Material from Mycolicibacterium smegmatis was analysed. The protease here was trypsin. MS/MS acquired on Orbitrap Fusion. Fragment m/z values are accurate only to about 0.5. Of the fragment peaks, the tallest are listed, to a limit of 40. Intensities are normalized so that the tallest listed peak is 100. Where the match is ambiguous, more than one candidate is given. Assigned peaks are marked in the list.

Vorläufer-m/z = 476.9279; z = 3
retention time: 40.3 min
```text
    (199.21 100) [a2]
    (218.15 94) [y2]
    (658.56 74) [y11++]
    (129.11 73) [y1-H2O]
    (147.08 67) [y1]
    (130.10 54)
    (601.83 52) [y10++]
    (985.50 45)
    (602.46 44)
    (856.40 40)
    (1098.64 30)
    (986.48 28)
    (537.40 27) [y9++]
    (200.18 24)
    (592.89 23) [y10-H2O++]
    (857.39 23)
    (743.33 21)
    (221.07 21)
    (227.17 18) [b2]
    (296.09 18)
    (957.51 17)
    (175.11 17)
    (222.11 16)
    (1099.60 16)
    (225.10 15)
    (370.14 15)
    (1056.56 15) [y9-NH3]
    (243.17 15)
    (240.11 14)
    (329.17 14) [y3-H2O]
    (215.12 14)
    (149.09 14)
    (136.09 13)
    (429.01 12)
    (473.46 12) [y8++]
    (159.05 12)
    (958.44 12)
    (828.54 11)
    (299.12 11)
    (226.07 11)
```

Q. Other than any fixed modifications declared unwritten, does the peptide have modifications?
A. No, there is none to report.

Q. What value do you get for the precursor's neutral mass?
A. Mass (neutral) 1427.762 Da, computed as (m/z − 1.00728) × 3.

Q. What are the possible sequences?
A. LLEQAREELEAK 99%